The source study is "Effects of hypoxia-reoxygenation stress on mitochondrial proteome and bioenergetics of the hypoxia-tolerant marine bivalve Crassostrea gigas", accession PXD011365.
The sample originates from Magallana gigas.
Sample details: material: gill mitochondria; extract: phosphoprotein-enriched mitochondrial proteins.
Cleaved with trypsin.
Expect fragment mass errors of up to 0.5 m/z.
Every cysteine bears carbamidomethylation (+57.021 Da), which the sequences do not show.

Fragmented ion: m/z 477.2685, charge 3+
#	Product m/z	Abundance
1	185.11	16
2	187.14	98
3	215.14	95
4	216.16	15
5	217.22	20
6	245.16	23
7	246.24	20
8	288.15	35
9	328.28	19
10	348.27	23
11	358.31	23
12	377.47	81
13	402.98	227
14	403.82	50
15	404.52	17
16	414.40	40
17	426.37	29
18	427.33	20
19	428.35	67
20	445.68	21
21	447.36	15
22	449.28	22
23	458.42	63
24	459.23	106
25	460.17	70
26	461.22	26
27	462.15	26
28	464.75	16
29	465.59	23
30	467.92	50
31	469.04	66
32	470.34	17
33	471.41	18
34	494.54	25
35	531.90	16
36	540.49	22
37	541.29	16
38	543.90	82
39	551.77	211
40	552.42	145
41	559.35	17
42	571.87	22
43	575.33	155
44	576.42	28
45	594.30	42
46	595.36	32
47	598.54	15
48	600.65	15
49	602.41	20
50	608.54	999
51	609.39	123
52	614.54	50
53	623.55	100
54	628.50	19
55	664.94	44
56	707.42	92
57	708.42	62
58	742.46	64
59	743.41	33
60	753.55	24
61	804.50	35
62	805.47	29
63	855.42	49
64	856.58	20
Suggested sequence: AIEILSDIVQNSK, 99%
PTMs: none
Elemental formula: C62H108N16O22
Calculated monoisotopic mass: 1428.7824 Da
Share of listed intensity explained: 16%
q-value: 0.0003
Peak labels:
m/z 348.27: y3
m/z 575.33: y5
m/z 623.55: y11++
m/z 540.49: b5
m/z 742.46: b7
m/z 855.42: b8
m/z 428.35: b8++
m/z 459.23: y4-NH3
m/z 576.42: y5 13C
m/z 743.41: b7 13C
m/z 856.58: b8 13C